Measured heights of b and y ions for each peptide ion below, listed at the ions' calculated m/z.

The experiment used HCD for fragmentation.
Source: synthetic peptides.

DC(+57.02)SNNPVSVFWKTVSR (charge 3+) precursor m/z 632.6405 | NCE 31
175.119 9 y1
262.151 3 y2
276.065 33 b2
361.219 2 y3
363.097 2 b3
388.724 2 y6^2
462.259 22 y7^2
462.267 22 y4
511.793 2 y8^2
555.309 23 y9^2
590.362 12 y5
591.183 6 b5
604.843 9 y10^2
653.369 100 y11^2
710.391 25 y12^2
767.412 17 y13^2
776.441 14 y6
810.928 57 y14^2
923.510 21 y7
1022.578 3 y8
1109.610 19 y9
1208.679 3 y10
1305.731 6 y11

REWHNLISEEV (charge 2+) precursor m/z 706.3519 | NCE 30
118.086 6 y1
247.129 8 y2
286.151 4 b2
362.170 100 b5^2
376.171 2 y3
418.712 97 b6^2
463.203 3 y4
472.230 5 b3
475.254 22 b7^2
518.770 15 b8^2
576.288 1 y5
583.291 16 b9^2
609.289 21 b4
647.812 13 b10^2
723.332 17 b5
836.416 27 b6
940.473 1 y8
949.500 35 b7
1036.532 6 b8
1165.575 9 b9
1294.617 3 b10

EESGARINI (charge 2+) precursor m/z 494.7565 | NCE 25
132.102 19 y1
246.145 17 y2
259.092 22 b2
322.198 1 y6^2
346.124 2 b3
359.229 3 y3
365.714 18 y7^2
429.209 1 b8^2
430.235 1 y8^2
515.330 17 y4
586.367 14 y5
630.284 2 b6
643.389 31 y6
730.421 100 y7
743.368 3 b7
857.411 5 b8

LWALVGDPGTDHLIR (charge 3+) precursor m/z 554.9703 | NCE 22
175.119 1 y1
269.677 1 y4^2
288.203 1 y2
300.171 33 b2
371.208 18 b3
401.287 1 y3
454.751 35 y8^2
484.292 6 b4
512.265 3 y9^2
538.346 2 y4
540.775 38 y10^2
583.360 6 b5
590.309 39 y11^2
640.382 1 b6
646.852 31 y12^2
653.373 1 y5
682.370 100 y13^2
755.409 2 b7
775.410 6 y14^2
811.442 1 y7
908.495 13 y8
1023.522 1 y9
1080.543 4 y10
1179.612 1 y11

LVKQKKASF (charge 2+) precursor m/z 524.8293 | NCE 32
166.086 15 y1
213.160 17 b2
253.118 19 y2
418.753 100 y7^2
442.290 16 b8^2
468.287 44 y8^2
580.345 32 y5
708.404 22 y6
836.499 62 y7

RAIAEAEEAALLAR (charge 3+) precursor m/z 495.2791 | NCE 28
175.119 25 y1
236.666 5 y4^2
246.156 36 y2
306.677 9 b6^2
307.703 3 y6^2
341.230 9 b3
359.240 73 y3
371.198 15 b7^2
412.267 23 b4
435.719 36 b8^2
471.238 25 b9^2
472.324 80 y4
506.757 6 b10^2
541.309 70 b5
543.361 100 y5
612.346 86 b6
614.398 85 y6
628.846 5 y12^2
664.364 6 y13^2
741.389 70 b7
743.441 48 y7
870.432 47 b8
872.484 9 y8
941.469 13 b9
1012.506 22 b10